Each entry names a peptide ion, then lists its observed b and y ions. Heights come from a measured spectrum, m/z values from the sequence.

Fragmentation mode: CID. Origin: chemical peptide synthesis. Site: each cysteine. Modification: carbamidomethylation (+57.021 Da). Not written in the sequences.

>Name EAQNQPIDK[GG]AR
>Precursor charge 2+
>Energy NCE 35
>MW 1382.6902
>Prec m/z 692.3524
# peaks
246.156 5.0 [y2]
329.146 2.0 [b3]
407.233 2.0 [y6(2+)]
443.188 4.0 [b4]
471.262 1.0 [y7(2+)]
488.294 16.0 [y3]
528.283 2.0 [y8(2+)]
569.778 1.0 [b9(2+)]
571.247 19.0 [b5]
592.313 8.0 [y9(2+)]
603.321 13.0 [y4]
627.831 4.0 [y10(2+)]
668.300 3.0 [b6]
716.405 1.0 [y5]
781.384 3.0 [b7]
813.458 100.0 [y6]
896.411 6.0 [b8]
941.516 7.0 [y7]
1055.559 9.0 [y8]
1138.549 2.0 [b9]
1209.586 2.0 [b10]
END

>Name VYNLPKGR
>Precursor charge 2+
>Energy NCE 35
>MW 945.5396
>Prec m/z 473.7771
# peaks
175.119 3.0 [y1]
229.148 2.0 [y4(2+)]
232.140 4.0 [y2]
263.139 13.0 [b2]
285.690 1.0 [y5(2+)]
342.711 29.0 [y6(2+)]
360.235 3.0 [y3]
377.182 38.0 [b3]
386.721 1.0 [b7(2+)]
424.243 48.0 [y7(2+)]
457.288 100.0 [y4]
490.266 6.0 [b4]
570.372 20.0 [y5]
684.415 57.0 [y6]
772.435 2.0 [b7]
847.478 3.0 [y7]
END

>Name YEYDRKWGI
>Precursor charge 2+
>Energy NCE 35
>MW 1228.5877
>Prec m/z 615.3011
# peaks
189.123 2.0 [y2]
293.113 38.0 [b2]
330.203 8.0 [y5(2+)]
375.203 13.0 [y3]
387.716 2.0 [y6(2+)]
428.203 4.0 [b6(2+)]
456.177 4.0 [b3]
469.248 99.0 [y7(2+)]
503.298 9.0 [y4]
521.243 100.0 [b7(2+)]
533.769 21.0 [y8(2+)]
549.754 28.0 [b8(2+)]
571.203 17.0 [b4]
659.399 47.0 [y5]
727.305 8.0 [b5]
774.426 19.0 [y6]
855.400 49.0 [b6]
937.489 58.0 [y7]
1041.479 4.0 [b7]
1066.532 4.0 [y8]
1098.500 1.0 [b8]
END

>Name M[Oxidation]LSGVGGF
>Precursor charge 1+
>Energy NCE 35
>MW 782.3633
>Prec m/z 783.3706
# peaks
261.127 7.0 [b2]
280.129 7.0 [y3]
348.159 6.0 [b3]
379.198 5.0 [y4]
405.180 11.0 [b4]
436.219 21.0 [y5]
504.249 100.0 [b5]
523.251 58.0 [y6]
561.270 33.0 [b6]
618.292 36.0 [b7]
636.335 7.0 [y7]
END

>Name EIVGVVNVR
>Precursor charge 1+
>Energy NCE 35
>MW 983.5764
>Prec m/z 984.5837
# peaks
342.202 3.0 [b3]
388.230 3.0 [y3]
399.224 8.0 [b4]
487.299 5.0 [y4]
498.292 13.0 [b5]
586.367 4.0 [y5]
597.361 6.0 [b6]
643.389 8.0 [y6]
711.404 7.0 [b7]
742.457 7.0 [y7]
810.472 7.0 [b8]
855.541 100.0 [y8]
END

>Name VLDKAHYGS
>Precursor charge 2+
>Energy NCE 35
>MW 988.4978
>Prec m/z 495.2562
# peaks
163.071 1.0 [y2]
213.160 27.0 [b2]
228.644 5.0 [b4(2+)]
326.135 19.0 [y3]
328.187 11.0 [b3]
331.666 3.0 [y6(2+)]
332.692 3.0 [b6(2+)]
389.180 24.0 [y7(2+)]
414.224 31.0 [b7(2+)]
442.735 35.0 [b8(2+)]
445.722 47.0 [y8(2+)]
456.282 3.0 [b4]
463.194 13.0 [y4]
527.319 4.0 [b5]
534.231 13.0 [y5]
662.326 20.0 [y6]
664.378 61.0 [b6]
777.353 100.0 [y7]
827.441 4.0 [b7]
890.437 10.0 [y8]
END

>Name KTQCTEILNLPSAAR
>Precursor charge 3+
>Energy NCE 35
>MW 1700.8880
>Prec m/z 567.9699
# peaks
251.143 10.0 [y5(2+)]
307.685 3.0 [y6(2+)]
317.193 1.0 [y3]
364.706 3.0 [y7(2+)]
374.668 1.0 [b6(2+)]
404.225 6.0 [y4]
421.248 4.0 [y8(2+)]
431.210 5.0 [b7(2+)]
477.790 1.0 [y9(2+)]
487.752 12.0 [b8(2+)]
501.278 100.0 [y5]
518.239 1.0 [b4]
544.774 19.0 [b9(2+)]
592.835 23.0 [y11(2+)]
601.316 55.0 [b10(2+)]
614.362 7.0 [y6]
619.287 1.0 [b5]
649.842 1.0 [b11(2+)]
693.358 1.0 [b12(2+)]
728.405 20.0 [y7]
748.329 5.0 [b6]
764.395 2.0 [b14(2+)]
841.489 2.0 [y8]
861.413 11.0 [b7]
974.498 4.0 [b8]
1088.541 3.0 [b9]
1201.625 5.0 [b10]
END

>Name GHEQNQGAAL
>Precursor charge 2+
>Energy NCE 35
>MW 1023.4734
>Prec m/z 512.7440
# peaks
195.088 2.0 [b2]
203.139 27.0 [y2]
274.176 1.0 [y3]
324.130 2.0 [b3]
331.198 10.0 [y4]
411.678 8.0 [b8(2+)]
447.197 100.0 [b9(2+)]
452.189 6.0 [b4]
459.256 5.0 [y5]
566.232 4.0 [b5]
573.299 5.0 [y6]
694.290 16.0 [b6]
701.358 1.0 [y7]
751.312 4.0 [b7]
822.349 51.0 [b8]
893.386 15.0 [b9]
END

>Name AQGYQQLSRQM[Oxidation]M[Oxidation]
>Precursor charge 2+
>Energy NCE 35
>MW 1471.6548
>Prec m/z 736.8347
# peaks
257.124 5.4 [b3]
313.089 17.2 [y2]
420.188 9.7 [b4]
441.147 16.1 [y3]
516.765 1.1 [b9(2+)]
527.244 2.1 [y8(2+)]
548.246 8.6 [b5]
580.794 8.6 [b10(2+)]
597.248 61.3 [y4]
608.776 10.8 [y9(2+)]
637.287 34.4 [y10(2+)]
654.312 82.8 [b11(2+)]
676.305 14.0 [b6]
684.280 100.0 [y5]
701.316 14.0 [y11(2+)]
789.389 30.1 [b7]
797.364 37.6 [y6]
876.421 16.1 [b8]
925.423 38.7 [y7]
1032.522 60.2 [b9]
1053.482 32.3 [y8]
1160.581 44.1 [b10]
1216.545 4.3 [y9]
1273.566 19.4 [y10]
1307.616 6.5 [b11]
END

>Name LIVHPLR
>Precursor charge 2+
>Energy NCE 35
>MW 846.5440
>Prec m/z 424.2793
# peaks
175.119 4.0 [y1]
227.175 43.0 [b2]
261.661 24.0 [y4(2+)]
288.203 4.0 [y2]
311.195 100.0 [y5(2+)]
326.244 11.0 [b3]
337.223 1.0 [b6(2+)]
367.737 21.0 [y6(2+)]
385.256 72.0 [y3]
463.303 24.0 [b4]
522.315 62.0 [y4]
621.383 89.0 [y5]
673.440 3.0 [b6]
734.467 2.0 [y6]
END